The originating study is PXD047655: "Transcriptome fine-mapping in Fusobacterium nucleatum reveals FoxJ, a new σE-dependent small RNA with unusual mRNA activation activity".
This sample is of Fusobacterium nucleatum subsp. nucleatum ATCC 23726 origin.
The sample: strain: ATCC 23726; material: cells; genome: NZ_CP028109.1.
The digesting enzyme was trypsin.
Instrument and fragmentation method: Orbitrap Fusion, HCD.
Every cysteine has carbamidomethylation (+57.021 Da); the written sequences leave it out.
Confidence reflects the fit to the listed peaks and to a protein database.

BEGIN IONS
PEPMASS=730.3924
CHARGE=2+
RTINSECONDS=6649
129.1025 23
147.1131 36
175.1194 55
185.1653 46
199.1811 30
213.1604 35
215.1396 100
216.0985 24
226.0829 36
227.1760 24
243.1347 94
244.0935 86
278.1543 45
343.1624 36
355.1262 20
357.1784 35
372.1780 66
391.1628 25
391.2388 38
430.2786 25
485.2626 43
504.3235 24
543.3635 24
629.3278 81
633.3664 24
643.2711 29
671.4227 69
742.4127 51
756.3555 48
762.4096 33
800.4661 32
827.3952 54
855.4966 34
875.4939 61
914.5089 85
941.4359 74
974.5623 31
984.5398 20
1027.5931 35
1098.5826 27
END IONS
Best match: LENEVLEEIIMK
Estimated confidence: confident, 99%
Mods: none | Chemical formula: C64H110N14O22S | Monoisotopic mass: 1458.7640 Da | Precursor mass error: +4.3 ppm | Bond coverage: 10 of 11 | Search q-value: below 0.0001 | Source protein: Enhanced serine sensitivity protein SseB (HMPREF0397_0422, D5RB37) | Taxon: Fusobacterium nucleatum | Neutral mass: 1458.770 Da
Peaks accounted for:
y1+: 147.1131
y2+: 278.1543
y3+: 391.2388
y4+: 504.3235
y5+: 633.3664
y6+: 762.4096
y7+: 875.4939
y8+: 974.5623
b2+: 243.1347
b3+: 357.1784
y1-H2O+: 129.1025
a2+: 215.1396
internal NEV: 343.1624
internal LEE: 372.1780
internal LEEI: 485.2626